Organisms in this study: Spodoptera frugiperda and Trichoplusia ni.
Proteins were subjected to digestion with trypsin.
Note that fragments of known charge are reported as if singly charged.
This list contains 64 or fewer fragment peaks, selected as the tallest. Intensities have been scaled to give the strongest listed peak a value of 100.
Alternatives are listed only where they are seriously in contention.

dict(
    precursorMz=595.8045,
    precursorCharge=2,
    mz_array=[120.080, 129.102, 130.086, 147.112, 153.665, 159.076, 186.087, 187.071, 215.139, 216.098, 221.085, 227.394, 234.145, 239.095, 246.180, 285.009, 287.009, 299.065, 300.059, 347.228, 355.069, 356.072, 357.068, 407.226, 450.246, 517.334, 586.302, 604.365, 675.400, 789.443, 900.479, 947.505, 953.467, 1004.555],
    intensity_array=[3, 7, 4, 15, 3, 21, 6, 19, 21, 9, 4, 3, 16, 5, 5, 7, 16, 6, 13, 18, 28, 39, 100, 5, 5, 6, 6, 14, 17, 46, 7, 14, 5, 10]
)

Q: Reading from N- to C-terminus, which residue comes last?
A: K, lysine.

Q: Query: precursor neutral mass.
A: 1189.594 Da, where the mass equals 2 times (m/z − 1.00728).

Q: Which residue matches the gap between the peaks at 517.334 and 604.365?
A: The match is serine (S): gap 87.031, residue mass 87.032.

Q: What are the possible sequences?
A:
1. DASQNASGLLSK 0.99

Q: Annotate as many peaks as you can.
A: 129.102 = y1-H2O, 130.086 = y1-NH3, 147.112 = y1, 159.076 = a2, 187.071 = b2, 216.098 = internal ASG, 234.145 = y2, 347.228 = y3, 450.246 = y9-H2O²⁺, 517.334 = y5, 604.365 = y6, 675.400 = y7, 789.443 = y8, 900.479 = y9-NH3

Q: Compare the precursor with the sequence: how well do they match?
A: The mass error is +0.5 ppm, as the calculated m/z is 595.8042.

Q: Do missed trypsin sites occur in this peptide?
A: Missed sites: 0.

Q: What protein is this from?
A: Perilipin-4-like isoform X1 (LOC113502218, A0A7E5WFK9, Trichoplusia ni), residues 1097 to 1108.